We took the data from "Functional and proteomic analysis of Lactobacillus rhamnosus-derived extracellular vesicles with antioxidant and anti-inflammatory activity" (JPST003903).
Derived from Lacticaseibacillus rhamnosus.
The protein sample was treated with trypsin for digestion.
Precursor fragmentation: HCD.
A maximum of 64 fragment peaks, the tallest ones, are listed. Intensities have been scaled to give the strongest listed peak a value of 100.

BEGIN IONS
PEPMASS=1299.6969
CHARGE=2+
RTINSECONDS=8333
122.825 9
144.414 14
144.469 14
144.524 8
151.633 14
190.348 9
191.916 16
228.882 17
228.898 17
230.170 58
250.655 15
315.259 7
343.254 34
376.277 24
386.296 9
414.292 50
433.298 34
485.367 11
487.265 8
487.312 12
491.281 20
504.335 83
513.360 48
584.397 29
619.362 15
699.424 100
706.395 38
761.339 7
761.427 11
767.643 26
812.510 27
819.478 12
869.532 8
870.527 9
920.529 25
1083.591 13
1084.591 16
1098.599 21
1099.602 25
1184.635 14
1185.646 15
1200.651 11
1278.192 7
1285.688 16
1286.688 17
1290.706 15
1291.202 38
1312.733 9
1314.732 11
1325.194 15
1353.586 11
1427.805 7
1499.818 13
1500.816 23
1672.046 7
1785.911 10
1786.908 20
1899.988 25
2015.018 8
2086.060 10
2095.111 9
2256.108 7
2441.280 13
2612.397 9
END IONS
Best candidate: [TMT6plex]-LAVADLGN[Deamidated]DTLTTYTISDAGK[TMT6plex]
Estimated probability: 0.55
Alternative assignments: [TMT6plex]-LAVADLGNDTLTTYTISDAGK[TMT6plex] picked at isotope +1 (confidence 0.35)
Precursor neutral mass: 2597.379 Da
Marked peaks (top candidate):
ion	m/z
y1	376.277
y2	433.298
y3	504.335
y4	619.362
y5	706.395
y6	819.478
y7	920.529
y8	1083.591
y9	1184.635
y10	1285.688
y12	1499.818
y15	1786.908
y16	1899.988
y17	2015.018
y18	2086.060
b1	343.254
b2	414.292
b3	513.360
b4	584.397
b5	699.424
b6	812.510
b7	869.532
y3-NH3	487.312
a1	315.259
a2	386.296
a3	485.367
prec-H2O²⁺	1290.706
prec-NH3²⁺	1291.202
tag ion	230.170
y8 13C	1084.591
y9 13C	1185.646
y10 13C	1286.688